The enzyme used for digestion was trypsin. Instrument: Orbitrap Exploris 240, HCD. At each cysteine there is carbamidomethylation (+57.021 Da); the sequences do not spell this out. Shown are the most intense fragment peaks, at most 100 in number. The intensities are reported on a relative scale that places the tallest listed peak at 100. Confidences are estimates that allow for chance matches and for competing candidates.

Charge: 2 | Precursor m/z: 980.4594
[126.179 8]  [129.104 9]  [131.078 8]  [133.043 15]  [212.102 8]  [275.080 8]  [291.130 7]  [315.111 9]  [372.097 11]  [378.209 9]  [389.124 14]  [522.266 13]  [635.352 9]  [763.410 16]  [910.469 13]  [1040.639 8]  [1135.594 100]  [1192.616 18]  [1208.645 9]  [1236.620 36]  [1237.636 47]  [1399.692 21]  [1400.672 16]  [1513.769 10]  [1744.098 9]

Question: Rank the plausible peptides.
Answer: ATCNNYTPQFQLRPSY
Confidence: confident

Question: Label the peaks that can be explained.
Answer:
y4	522.266
y5	635.352
y6	763.410
y7	910.469
y9	1135.594
y10	1236.620
y11	1399.692
y12	1513.769
b3-H2O	315.111
int. CN	275.080
int. CNN	389.124
Imm-C(cam)	133.043

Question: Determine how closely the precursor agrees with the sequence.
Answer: The error is +5.0 ppm relative to the theoretical m/z of 980.4545.